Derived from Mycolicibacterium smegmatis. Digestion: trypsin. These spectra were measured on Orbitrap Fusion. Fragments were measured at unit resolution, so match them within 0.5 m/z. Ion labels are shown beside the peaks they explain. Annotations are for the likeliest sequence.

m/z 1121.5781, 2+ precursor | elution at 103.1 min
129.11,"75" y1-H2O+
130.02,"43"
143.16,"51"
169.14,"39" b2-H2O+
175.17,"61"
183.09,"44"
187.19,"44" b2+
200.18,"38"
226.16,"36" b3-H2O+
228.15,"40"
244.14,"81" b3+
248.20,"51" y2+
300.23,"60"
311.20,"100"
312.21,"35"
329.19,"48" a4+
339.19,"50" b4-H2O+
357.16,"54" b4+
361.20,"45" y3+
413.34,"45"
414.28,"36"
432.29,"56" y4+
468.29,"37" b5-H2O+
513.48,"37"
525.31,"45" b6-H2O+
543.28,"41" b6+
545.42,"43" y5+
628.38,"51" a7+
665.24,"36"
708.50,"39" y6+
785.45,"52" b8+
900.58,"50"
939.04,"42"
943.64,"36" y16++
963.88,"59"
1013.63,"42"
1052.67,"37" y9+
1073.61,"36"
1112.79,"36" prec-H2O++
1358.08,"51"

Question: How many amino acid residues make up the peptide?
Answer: It contains 20 residues.

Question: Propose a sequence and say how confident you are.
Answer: EGGIEGIEEYLDTKYIALTK (almost certain, 99%)

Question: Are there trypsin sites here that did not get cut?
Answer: The peptide has 1, after K14.

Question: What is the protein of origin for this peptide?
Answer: Succinate semialdehyde dehydrogenase (MSMEI_5386, I7G7Z8), residues 463 to 482.

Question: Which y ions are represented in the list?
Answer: y2, y3, y4, y5, y6, y9 and y16.

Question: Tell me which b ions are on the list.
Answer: b2, b3, b4, b6 and b8.